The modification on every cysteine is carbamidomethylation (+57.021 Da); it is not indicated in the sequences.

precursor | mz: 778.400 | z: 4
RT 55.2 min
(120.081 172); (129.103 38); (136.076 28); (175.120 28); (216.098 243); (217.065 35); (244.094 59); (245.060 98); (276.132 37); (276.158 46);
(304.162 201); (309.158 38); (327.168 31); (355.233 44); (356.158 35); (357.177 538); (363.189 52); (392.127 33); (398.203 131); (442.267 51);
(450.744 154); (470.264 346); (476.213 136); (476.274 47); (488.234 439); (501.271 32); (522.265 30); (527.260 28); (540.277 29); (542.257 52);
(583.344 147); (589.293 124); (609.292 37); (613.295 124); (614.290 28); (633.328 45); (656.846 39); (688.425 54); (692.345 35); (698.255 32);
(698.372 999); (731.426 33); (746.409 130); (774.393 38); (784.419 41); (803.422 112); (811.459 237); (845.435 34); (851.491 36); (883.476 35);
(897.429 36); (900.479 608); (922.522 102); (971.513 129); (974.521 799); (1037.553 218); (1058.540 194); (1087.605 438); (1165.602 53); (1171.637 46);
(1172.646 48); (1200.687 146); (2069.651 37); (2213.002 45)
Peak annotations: 175.120 (y1+); 216.098 (b2+); 304.162 (y2+); 309.158 (internal-QPT-H2O); 327.168 (internal-QPT); 355.233 (internal-QLI); 357.177 (internal-SAPT); 398.203 (internal-PTQA); 442.267 (internal-LINT); 450.744 (y8++); 476.213 (y4+); 542.257 (b5+); 589.293 (y5+); 613.295 (b6+); 656.846 (y13-NH3++); 692.345 (b7-H2O+); 803.422 (y7+); 900.479 (y8+); 971.513 (y9+); 1058.540 (y10+); 1171.637 (y11+); 1172.646 (y11+ iso1)
Top hit: SQPTQAPTQSNQLINTASALSAPTLLGDER picked at isotope +1 (fair, 80%)
Observed mass: 3109.571 Da (M+1 peak)

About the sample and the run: The biological material was derived from Homo sapiens. Precursors were fragmented using HCD.